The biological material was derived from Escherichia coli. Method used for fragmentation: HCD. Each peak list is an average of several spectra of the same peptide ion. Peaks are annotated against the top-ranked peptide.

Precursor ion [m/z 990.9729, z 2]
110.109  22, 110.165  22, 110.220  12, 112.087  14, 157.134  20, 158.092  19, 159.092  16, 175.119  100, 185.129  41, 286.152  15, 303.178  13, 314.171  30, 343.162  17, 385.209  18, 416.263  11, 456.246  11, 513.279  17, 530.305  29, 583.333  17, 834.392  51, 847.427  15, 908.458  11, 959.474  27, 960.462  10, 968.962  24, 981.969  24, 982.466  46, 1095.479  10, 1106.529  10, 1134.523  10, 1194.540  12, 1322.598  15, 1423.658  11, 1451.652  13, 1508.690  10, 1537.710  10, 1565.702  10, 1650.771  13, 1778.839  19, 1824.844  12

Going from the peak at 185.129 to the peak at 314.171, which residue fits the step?
Spacing 129.042 -> glutamate (E), residue mass 129.043.

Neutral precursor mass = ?
Applying (m/z − 1.00728) × 2 yields 1979.931 Da.

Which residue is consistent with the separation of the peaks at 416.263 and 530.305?
Spacing 114.042 -> asparagine (N), residue mass 114.043.

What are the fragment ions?
175.12	y1
303.18	y3
416.26	y4
530.31	y5
847.43	y8
834.39	y15++
185.13	b2
314.17	b3
385.21	b4
456.25	b5
1134.52	b10
1322.60	b12
1451.65	b13
158.09	y1-NH3
286.15	y3-NH3
513.28	y5-NH3
1095.48	y10-NH3
1194.54	y11-NH3
1508.69	y13-NH3
157.13	a2
1106.53	a10
1423.66	a13
981.97	precursor-H2O++
982.47	precursor-NH3++
343.16	internal-AEAA
112.09	imm(R-NH3)
159.09	imm(W)

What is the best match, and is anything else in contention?
1. IAEAAWQVNESTENIGAR plus a sodium ion in place of a proton (+21.982 Da), site not determined, confident, 99%

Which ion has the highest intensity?
m/z 175.119: y1, the last residue (R), charge 1+.

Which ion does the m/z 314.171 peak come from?
What appears at m/z 314.171 is b3, namely the first 3 residues (IAE), charge 1+.

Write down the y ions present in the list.
y1, y3, y4, y5, y8 and y15.

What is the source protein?
ATP-dependent protease ATPase subunit HslU (hslU, P0A6H5), residues 376 to 393.